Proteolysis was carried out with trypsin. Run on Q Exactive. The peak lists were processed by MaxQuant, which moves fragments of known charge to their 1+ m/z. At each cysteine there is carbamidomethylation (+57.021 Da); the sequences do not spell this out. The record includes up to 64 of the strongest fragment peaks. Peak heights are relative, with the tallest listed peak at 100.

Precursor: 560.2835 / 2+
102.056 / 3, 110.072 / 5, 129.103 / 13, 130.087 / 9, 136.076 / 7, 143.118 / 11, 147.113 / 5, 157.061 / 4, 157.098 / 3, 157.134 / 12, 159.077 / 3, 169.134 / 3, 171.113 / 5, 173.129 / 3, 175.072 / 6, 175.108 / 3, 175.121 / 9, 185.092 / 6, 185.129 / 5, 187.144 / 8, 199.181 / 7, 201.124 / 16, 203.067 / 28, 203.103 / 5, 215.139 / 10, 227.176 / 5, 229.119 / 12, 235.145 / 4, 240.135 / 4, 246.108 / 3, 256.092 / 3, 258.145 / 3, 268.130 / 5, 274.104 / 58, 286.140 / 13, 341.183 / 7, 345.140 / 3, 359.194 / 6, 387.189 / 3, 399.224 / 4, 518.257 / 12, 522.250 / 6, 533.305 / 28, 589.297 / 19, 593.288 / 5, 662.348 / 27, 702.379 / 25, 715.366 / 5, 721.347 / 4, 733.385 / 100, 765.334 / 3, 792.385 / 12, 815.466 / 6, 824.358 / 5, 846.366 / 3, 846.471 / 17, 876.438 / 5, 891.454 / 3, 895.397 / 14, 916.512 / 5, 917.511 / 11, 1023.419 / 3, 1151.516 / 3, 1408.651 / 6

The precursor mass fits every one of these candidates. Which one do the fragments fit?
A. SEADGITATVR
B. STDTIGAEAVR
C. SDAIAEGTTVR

C
Totals of matched b and y ions: 1 for A, 1 for B and 9 for C.

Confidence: 99%
Interpreted peaks:
733.39  y(7)
274.10  b(3)
533.31  y(5)
203.07  b(2)
662.35  y(6)
846.47  y(8)
201.12  internal-TV
157.13  internal-AI-CO
917.51  y(9)
175.12  y(1)
185.09  internal-TT-H2O
359.19  a(4)
175.07  a(2)
203.10  internal-TT
185.13  internal-AI
246.11  a(3)
387.19  b(4)
159.08  internal-GT
173.13  internal-TV-CO
256.09  b(3)-H2O
102.06  imm. E
175.11  internal-TT-CO